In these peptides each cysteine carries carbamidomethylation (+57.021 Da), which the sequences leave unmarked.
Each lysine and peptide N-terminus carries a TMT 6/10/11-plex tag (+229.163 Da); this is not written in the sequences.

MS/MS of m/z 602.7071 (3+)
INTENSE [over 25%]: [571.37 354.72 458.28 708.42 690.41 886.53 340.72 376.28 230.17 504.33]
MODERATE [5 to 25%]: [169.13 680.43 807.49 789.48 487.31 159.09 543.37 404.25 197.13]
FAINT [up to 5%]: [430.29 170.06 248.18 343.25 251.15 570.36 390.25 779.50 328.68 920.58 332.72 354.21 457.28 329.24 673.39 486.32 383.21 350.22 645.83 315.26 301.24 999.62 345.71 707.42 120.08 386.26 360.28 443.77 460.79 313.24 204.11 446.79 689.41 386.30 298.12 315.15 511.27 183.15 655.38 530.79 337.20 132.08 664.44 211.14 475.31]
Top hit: LDLHVIPVWQK, 0.99
PTMs: only the fixed ones; Elemental formula: C81[13C]8H142N18[15N]2O19; Theoretical neutral mass: 1805.0969 Da; Mass error: +1.4 ppm; Explained intensity: 87%; Backbone bonds with an ion: 10 of 10; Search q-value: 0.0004; From protein: Neuroendocrine convertase 1 (Pcsk1, P28840); Position in protein: 144-154; Taxon: Rattus norvegicus; Observed mass: 1805.099 Da; Stretches of unproven order: none
Assignments: [(159.09, "W immonium"), (169.13, "int(PV-CO)"), (183.15, "int(IP-CO)"), (197.13, "int(PV)"), (211.14, "int(IP)"), (230.17, "whole tag"), (251.15, "int(LH)"), (315.15, "int(WQ)"), (315.26, "a1"), (337.20, "y3-NH3(2+)"), (343.25, "b1"), (345.71, "y3(2+)"), (350.22, "int(LHV)"), (354.72, "b4(2+)"), (376.28, "y1"), (383.21, "int(PVW)"), (404.25, "b5(2+)"), (430.29, "a2"), (443.77, "y5(2+)"), (458.28, "b2"), (460.79, "b6(2+)"), (486.32, "y2-H2O"), (487.31, "y2-NH3"), (504.33, "y2"), (511.27, "int(PVWQ)"), (543.37, "a3"), (571.37, "b3"), (673.39, "y3-NH3"), (680.43, "a4"), (690.41, "y3"), (708.42, "b4"), (779.50, "a5"), (789.48, "y4"), (807.49, "b5"), (886.53, "y5"), (920.58, "b6"), (999.62, "y6")]

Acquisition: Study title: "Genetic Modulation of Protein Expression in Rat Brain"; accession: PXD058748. Source organism: Rattus norvegicus. Sample details: material: whole brain. The proteins underwent trypsin digestion. Spectra were recorded on Orbitrap Fusion using HCD fragmentation.